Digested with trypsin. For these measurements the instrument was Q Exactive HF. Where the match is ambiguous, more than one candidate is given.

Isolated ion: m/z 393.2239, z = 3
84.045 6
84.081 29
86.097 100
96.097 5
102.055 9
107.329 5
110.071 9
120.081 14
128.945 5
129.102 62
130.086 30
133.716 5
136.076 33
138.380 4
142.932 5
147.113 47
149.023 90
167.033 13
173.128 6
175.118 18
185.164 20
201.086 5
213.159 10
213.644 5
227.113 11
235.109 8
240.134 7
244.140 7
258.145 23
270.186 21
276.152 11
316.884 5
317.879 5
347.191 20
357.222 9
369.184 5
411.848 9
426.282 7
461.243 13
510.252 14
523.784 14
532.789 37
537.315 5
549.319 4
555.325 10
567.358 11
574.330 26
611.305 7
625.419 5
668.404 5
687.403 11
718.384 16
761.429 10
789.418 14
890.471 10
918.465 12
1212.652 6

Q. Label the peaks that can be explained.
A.
y1	147.113
y2	276.152
y3	347.191
y4	510.252
y5	611.305
y9++	532.789
b3	357.222
b5	567.358
b6	668.404
y1-H2O	129.102
y1-NH3	130.086
y2-H2O	258.145
y9-H2O++	523.784
a2	173.128
int(AE)	201.086
int(YA)	235.109
int(SR)	244.140
immonium E-H2O	84.045
immonium K-NH3	84.081
immonium L/I	86.097
immonium E	102.055
immonium Y	136.076

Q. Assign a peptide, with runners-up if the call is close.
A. LSRPLTYAEK - secure, 99%

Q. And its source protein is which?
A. Aconitate hydratase, mitochondrial (ASPBRDRAFT_40905, A0A1L9UNG2), residues 40 to 49.

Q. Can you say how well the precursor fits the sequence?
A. Taking 393.2240 as the calculated m/z, the error equals -0.3 ppm.

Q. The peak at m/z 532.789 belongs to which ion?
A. m/z 532.789: y9++, the last 9 residues (SRPLTYAEK), charge 2+.